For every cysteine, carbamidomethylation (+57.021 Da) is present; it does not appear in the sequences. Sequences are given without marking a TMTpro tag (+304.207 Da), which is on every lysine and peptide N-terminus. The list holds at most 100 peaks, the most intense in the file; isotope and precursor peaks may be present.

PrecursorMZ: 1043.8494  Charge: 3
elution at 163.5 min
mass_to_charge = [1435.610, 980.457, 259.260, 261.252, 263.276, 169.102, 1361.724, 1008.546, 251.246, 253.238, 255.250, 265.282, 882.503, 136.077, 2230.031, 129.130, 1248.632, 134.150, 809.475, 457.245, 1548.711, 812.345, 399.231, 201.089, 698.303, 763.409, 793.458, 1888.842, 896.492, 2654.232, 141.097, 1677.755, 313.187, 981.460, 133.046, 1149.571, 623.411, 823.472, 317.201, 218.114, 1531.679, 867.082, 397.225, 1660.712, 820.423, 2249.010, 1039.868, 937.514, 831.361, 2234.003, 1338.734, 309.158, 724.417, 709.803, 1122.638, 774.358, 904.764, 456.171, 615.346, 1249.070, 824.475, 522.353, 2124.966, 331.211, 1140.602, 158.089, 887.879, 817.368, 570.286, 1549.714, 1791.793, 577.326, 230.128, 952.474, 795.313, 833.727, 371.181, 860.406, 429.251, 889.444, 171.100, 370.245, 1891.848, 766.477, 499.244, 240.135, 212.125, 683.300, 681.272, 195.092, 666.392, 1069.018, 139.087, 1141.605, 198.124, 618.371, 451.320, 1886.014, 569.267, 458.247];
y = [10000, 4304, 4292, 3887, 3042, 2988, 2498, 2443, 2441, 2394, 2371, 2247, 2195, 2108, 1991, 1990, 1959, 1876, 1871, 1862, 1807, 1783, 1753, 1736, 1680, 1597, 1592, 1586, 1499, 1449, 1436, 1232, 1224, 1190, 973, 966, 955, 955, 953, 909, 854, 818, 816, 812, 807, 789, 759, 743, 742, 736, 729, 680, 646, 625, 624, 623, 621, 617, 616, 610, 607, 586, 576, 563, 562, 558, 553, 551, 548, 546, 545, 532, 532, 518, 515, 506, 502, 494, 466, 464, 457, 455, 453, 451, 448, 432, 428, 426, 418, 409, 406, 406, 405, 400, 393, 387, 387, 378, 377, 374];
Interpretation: GSQWGCPDNELENPPYVPAVVGGALQA
Confidence: good
Modified residues: only the fixed ones | Theoretical neutral mass: 3128.5198 Da | Precursor mass error: +2.1 ppm | Explained intensity: 40% | Cleavages seen: 12 of 26 | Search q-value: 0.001 | Peptide ends: one end was not made by the enzyme | Residues whose order the peaks leave open: G1-Q3, P7-E10, P15-V17, P18-V20, V21-L25, Q26-A27
Ion assignments: 218.11 [y2], 615.35 [y7], 882.50 [y10], 1338.73 [y14], 577.33 [b3], 763.41 [b4], 820.42 [b5], 980.46 [b6], 1435.61 [b10], 1548.71 [b11], 1677.76 [b12], 1791.79 [b13], 1888.84 [b14], 201.09 [y2-NH3], 313.19 [y3-H2O], 499.24 [y6-NH3], 1531.68 [b11-NH3], 1660.71 [b12-NH3], 2230.03 [b17-H2O], 2654.23 [b22-NH3], 309.16 [int(NPP)], 456.17 [int(PDNE)], 457.25 [int(PPYV)], 698.30 [int(PDNELE)], 136.08 [Y immonium], 129.13 [tag reporter], 134.15 [tag reporter], 458.25 [int(PPYV) isotope], 981.46 [b6 isotope], 1549.71 [b11 isotope]

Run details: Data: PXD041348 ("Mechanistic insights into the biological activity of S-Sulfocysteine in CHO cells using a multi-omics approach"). Origin (species): Cricetulus griseus. Sample conditions: run type: fraction series; strain: CHO-K1 GS; material: cells; extract: tryptic peptides, high pH reversed-phase fraction; fraction: fraction 2. The sample was digested using trypsin. Spectrometer: timsTOF Pro.